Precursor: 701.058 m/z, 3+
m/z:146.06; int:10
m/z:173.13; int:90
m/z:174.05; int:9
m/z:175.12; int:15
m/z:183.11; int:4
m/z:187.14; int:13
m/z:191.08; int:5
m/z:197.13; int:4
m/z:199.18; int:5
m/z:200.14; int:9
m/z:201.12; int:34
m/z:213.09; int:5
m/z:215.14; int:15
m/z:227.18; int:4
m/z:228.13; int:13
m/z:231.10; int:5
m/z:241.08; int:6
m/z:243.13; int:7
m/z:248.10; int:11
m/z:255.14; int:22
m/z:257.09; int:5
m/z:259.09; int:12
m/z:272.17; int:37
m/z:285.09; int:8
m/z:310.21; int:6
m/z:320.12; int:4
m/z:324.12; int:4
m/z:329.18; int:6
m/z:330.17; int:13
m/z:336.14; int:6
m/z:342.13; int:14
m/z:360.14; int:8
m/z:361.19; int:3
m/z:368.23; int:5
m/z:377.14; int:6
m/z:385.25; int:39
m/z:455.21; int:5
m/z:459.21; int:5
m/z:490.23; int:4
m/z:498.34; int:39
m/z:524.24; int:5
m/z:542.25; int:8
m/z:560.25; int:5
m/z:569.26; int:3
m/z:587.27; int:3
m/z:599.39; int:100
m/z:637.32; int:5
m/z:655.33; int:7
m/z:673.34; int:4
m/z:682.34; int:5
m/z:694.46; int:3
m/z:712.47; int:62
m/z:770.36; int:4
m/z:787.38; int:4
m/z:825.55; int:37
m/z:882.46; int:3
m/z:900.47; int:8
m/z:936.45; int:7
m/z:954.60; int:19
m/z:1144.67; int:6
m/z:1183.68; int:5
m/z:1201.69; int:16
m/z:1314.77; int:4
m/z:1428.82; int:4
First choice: SIEETLNLGW(+31.99)ELLTILPK [35%]
Precursor neutral mass: 2100.152 Da
What each peak is:
m/z:146.06; int:10; annotation:unassigned
m/z:173.13; int:90; annotation:a2
m/z:174.05; int:9; annotation:unassigned
m/z:175.12; int:15; annotation:unassigned
m/z:183.11; int:4; annotation:b2-H2O
m/z:187.14; int:13; annotation:unassigned
m/z:191.08; int:5; annotation:unassigned
m/z:197.13; int:4; annotation:unassigned
m/z:199.18; int:5; annotation:unassigned
m/z:200.14; int:9; annotation:unassigned
m/z:201.12; int:34; annotation:b2
m/z:213.09; int:5; annotation:unassigned
m/z:215.14; int:15; annotation:unassigned
m/z:227.18; int:4; annotation:unassigned
m/z:228.13; int:13; annotation:unassigned
m/z:231.10; int:5; annotation:unassigned
m/z:241.08; int:6; annotation:unassigned
m/z:243.13; int:7; annotation:unassigned
m/z:248.10; int:11; annotation:unassigned
m/z:255.14; int:22; annotation:unassigned
m/z:257.09; int:5; annotation:unassigned
m/z:259.09; int:12; annotation:unassigned
m/z:272.17; int:37; annotation:unassigned
m/z:285.09; int:8; annotation:unassigned
m/z:310.21; int:6; annotation:unassigned
m/z:320.12; int:4; annotation:unassigned
m/z:324.12; int:4; annotation:unassigned
m/z:329.18; int:6; annotation:TLN internal
m/z:330.17; int:13; annotation:b3
m/z:336.14; int:6; annotation:unassigned
m/z:342.13; int:14; annotation:EET-H2O internal
m/z:360.14; int:8; annotation:EET internal
m/z:361.19; int:3; annotation:unassigned
m/z:368.23; int:5; annotation:unassigned
m/z:377.14; int:6; annotation:unassigned
m/z:385.25; int:39; annotation:unassigned
m/z:455.21; int:5; annotation:unassigned
m/z:459.21; int:5; annotation:b4
m/z:490.23; int:4; annotation:unassigned
m/z:498.34; int:39; annotation:unassigned
m/z:524.24; int:5; annotation:unassigned
m/z:542.25; int:8; annotation:b5-H2O
m/z:560.25; int:5; annotation:b5
m/z:569.26; int:3; annotation:unassigned
m/z:587.27; int:3; annotation:unassigned
m/z:599.39; int:100; annotation:unassigned
m/z:637.32; int:5; annotation:unassigned
m/z:655.33; int:7; annotation:b6-H2O
m/z:673.34; int:4; annotation:b6
m/z:682.34; int:5; annotation:unassigned
m/z:694.46; int:3; annotation:unassigned
m/z:712.47; int:62; annotation:unassigned
m/z:770.36; int:4; annotation:b7-NH3
m/z:787.38; int:4; annotation:b7
m/z:825.55; int:37; annotation:unassigned
m/z:882.46; int:3; annotation:b8-H2O
m/z:900.47; int:8; annotation:b8
m/z:936.45; int:7; annotation:unassigned
m/z:954.60; int:19; annotation:unassigned
m/z:1144.67; int:6; annotation:y9
m/z:1183.68; int:5; annotation:y10-H2O
m/z:1201.69; int:16; annotation:y10
m/z:1314.77; int:4; annotation:y11
m/z:1428.82; int:4; annotation:y12

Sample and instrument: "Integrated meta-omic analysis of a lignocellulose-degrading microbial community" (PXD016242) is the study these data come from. Sample conditions: organism: SEM1b microbial consortium (Ruminiclostridium thermocellum, Coprothermobacter proteolyticus, Methanothermobacter thermautotrophicus and others); material: cells from culture; medium: spruce cellulose medium; time: 18 h. Digestion enzyme: trypsin. Instrument used: Q Exactive. Fragmentation used: HCD.